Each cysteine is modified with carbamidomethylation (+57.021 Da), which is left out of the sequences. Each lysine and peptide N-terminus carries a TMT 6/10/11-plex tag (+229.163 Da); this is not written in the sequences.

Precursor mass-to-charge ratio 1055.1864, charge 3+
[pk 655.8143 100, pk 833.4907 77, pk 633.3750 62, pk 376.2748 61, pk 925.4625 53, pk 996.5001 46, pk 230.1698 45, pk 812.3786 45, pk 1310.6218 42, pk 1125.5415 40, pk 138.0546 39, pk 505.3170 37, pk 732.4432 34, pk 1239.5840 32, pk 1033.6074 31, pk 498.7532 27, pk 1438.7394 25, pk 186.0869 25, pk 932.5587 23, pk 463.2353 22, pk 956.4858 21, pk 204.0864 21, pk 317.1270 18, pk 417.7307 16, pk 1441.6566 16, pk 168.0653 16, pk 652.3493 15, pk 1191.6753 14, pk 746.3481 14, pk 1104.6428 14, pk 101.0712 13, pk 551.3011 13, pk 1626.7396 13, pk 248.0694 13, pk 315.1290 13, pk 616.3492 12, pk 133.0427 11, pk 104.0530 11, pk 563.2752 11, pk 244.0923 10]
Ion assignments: Q immonium at 101.0712, M immonium at 104.0530, C(cam) immonium at 133.0427, internal NA at 186.0869, intact tag at 230.1698, internal EN at 244.0923, internal SC at 248.0694, internal AEN at 315.1290, internal NAM at 317.1270, y1 at 376.2748, y2 at 505.3170, b3 at 551.3011, y3-NH3 at 616.3492, y3 at 633.3750, b4 at 652.3493, y4 at 732.4432, b5 at 812.3786, y5 at 833.4907, b6 at 925.4625, y6 at 932.5587, b7 at 996.5001, y7 at 1033.6074, y8 at 1104.6428, b8 at 1125.5415, y9 at 1191.6753, b9 at 1239.5840, b10 at 1310.6218, y11 at 1438.7394, b11 at 1441.6566, b13 at 1626.7396
Likeliest peptide: GTYTCLAENAMGQVSCSATVTVQEK
ID confidence: 99%
Other possibilities: n/a
Elemental formula: C126[13C]8H221N33[15N]2O46S3
Mass error: -0.9 ppm
Intensity explained: 75%
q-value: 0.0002
Protein match: Myosin light chain kinase, smooth muscle (Mylk, Q6PDN3)
Protein's organism: Mus musculus
Measured neutral mass: 3162.537 Da

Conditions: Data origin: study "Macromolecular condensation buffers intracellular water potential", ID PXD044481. The biological material was derived from Mus musculus. Sample details: material: primary lung fibroblasts; tmt channels: control, hypoosmotic, hyperosmotic, low temperature, high temperature (duplicates) mixed in one run. The digesting enzyme was trypsin. For these measurements the instrument was Q Exactive and fragmentation was done by HCD.